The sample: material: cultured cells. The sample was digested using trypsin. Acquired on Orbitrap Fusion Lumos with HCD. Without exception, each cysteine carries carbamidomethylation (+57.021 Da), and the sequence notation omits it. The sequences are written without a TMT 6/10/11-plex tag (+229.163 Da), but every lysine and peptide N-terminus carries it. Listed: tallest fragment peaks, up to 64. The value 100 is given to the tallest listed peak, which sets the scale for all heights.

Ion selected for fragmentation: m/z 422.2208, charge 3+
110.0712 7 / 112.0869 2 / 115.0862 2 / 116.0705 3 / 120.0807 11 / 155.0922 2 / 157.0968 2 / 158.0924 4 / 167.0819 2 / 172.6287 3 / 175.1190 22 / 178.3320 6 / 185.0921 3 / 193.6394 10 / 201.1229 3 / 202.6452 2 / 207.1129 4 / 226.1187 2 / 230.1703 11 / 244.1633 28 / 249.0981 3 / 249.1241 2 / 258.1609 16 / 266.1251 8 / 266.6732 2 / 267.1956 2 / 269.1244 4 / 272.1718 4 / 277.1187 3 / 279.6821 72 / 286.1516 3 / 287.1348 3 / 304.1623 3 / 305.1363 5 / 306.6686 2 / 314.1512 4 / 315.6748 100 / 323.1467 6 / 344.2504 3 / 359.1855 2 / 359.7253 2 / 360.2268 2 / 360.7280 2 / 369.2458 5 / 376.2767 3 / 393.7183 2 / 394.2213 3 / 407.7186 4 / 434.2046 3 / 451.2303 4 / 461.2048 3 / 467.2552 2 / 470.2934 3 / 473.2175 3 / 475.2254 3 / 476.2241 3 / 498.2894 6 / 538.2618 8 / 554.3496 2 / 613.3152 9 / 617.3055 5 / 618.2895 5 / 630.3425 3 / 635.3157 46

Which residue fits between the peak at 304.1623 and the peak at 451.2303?
Between the peaks lies a gap of 147.0680, matching phenylalanine (F), for which the residue mass is 147.0684.

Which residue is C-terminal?
Arginine (R)

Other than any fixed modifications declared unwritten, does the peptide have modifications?
Negative.

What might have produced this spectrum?
1) REDPSFER - very high, 99%

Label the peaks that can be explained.
175.1190 -> y1 +R, 304.1623 -> y2 +E, 451.2303 -> y3 +F, 226.1187 -> y3++, 538.2618 -> y4 +S, 635.3157 -> y5 +P, 193.6394 -> b1++ +R, 258.1609 -> b2++ +E, 630.3425 -> b3 +D, 315.6748 -> b3++, 407.7186 -> b5++ +PS, 158.0924 -> y1-NH3, 286.1516 -> y2-H2O, 287.1348 -> y2-NH3, 434.2046 -> y3-NH3, 617.3055 -> y5-H2O, 618.2895 -> y5-NH3, 498.2894 -> b2-NH3, 613.3152 -> b3-NH3, 306.6686 -> b3-H2O++, 157.0968 -> PS-CO internal, 167.0819 -> PS-H2O internal, 185.0921 -> PS internal, 249.1241 -> FE-CO internal, 277.1187 -> FE internal, 461.2048 -> PSFE internal, 112.0869 -> R-NH3 immonium, 120.0807 -> F immonium, 230.1703 -> tag ion

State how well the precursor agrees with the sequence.
Theory gives m/z 422.2210; the error is then -0.4 ppm.

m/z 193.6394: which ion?
The identity of the m/z 193.6394 peak is b1++: the first residue (R), charge 2+.

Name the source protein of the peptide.
SAFB-like transcription modulator (SLTM, Q9NWH9), residues 811 to 818.

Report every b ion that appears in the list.
b1, b2, b3 and b5.